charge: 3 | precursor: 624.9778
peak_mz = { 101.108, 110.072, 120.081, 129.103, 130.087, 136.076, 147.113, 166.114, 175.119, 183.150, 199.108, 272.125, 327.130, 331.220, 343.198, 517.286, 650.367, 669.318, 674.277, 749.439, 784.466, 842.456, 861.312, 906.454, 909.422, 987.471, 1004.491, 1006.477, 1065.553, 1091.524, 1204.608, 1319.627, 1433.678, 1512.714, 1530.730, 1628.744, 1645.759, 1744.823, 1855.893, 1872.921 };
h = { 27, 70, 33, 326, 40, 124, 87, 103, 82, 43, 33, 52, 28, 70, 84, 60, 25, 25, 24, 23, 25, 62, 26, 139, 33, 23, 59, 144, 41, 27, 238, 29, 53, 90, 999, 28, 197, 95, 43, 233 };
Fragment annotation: a1 (101.108), F immonium (120.081), y2^2 (166.114), y1 (175.119), int. DPN (327.130), y2 (331.220), b3 (343.198), y4 (517.286), b6 (669.318), int. PQFDAD (674.277), y8-17 (987.471), y8 (1004.491), y9 (1091.524), y10 (1204.608), y11 (1319.627), y12 (1433.678), y13-18 (1512.714), y13 (1530.730), y14-17 (1628.744), y14 (1645.759), y15 (1744.823), precursor (1872.921)
Potential peptides: {"KVDPNDLSPQFDADRR": "99%"}
Modified residues: none | Precursor error: -0.5 ppm | Matched intensity: 66% | Cleavages seen: 11 of 15 | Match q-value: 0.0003 | Taxon: Trypanosoma brucei | Neutral mass: 1871.912 Da | Order not fixed by the main ion series: P9-D12, A13-D14

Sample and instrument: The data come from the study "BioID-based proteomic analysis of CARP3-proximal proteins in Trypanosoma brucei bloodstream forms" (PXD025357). The sample is from Trypanosoma brucei. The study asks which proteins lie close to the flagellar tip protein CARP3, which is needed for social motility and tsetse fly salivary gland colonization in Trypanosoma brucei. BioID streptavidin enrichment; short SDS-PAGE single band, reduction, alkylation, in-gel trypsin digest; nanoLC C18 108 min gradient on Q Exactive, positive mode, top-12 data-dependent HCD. Recorded for this sample: material: cells; time: bloodstream form. Proteins were subjected to digestion with trypsin. Run on Q Exactive. Processing: isotope clusters collapsed and converted to charge 1; other peaks left as measured.